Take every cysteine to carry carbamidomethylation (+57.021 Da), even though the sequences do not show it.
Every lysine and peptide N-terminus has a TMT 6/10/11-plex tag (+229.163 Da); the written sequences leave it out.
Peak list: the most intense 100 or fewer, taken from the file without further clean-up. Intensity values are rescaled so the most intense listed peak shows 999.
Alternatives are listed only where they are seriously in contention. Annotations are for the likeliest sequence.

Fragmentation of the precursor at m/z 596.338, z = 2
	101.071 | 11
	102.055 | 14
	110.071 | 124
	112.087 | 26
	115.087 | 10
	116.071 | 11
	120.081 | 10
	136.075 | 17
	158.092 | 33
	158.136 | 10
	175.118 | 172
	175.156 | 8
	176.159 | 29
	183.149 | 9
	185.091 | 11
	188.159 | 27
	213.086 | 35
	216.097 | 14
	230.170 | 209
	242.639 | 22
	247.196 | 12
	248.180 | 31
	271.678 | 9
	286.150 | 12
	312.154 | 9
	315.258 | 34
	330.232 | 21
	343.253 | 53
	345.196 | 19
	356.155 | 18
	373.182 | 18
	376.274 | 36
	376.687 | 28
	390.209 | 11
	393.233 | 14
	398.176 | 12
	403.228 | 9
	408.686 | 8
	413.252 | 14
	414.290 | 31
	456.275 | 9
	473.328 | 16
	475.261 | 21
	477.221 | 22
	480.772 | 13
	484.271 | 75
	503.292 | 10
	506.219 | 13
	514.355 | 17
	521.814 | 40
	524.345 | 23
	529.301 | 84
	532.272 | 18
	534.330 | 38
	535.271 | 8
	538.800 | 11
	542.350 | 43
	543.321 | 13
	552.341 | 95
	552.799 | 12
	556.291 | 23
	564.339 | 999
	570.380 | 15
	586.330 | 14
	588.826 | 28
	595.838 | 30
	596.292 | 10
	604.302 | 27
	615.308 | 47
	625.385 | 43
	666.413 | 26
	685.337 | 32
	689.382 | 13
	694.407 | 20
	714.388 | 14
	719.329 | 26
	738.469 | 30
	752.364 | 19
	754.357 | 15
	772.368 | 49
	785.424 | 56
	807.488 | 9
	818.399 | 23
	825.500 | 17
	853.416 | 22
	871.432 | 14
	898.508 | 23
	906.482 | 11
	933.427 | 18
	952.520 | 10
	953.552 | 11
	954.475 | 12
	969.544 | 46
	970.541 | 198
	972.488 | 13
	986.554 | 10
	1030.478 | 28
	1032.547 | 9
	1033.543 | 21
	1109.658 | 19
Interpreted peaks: y1 +R (175.118), y3 +SQ (390.209), y4 +L (503.292), b1 +L (343.253), b2 +A (414.290), b3 +Q (542.350), b4 +M(ox) (689.382), y1-NH3 (158.092), y2-NH3 (286.150), y3-NH3 (373.182), y5-CH4SO (586.330), y6-CH4SO (714.388), y7-CH4SO (785.424), b4-CH4SO (625.385), b5-CH4SO (738.469), b6-CH4SO (825.500), b7-CH4SO (953.552), a1 (315.258), a3 (514.355), p-CH4SO^2 (564.339), immonium Q (101.071), immonium R-NH3 (112.087), cleaved tag (230.170)
ID: LAQM(ox)LSQR
Assignment confidence: strong
Runners-up: nothing close
Mods: oxidation on M4
Elemental formula: C47[13C]4H91N14[15N]O15S
Monoisotopic mass: 1190.6644 Da
Intensity explained: 49%
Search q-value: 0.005
Precursor neutral mass: 1190.661 Da
Order not shown by the fragments: S6-Q7

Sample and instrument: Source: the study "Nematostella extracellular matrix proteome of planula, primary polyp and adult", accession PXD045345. This sample is of Nematostella vectensis origin. Experimental condition: material: decellularized mesoglea (extracellular matrix). Enzymatic digestion was performed using trypsin. The peptides were measured on Q Exactive.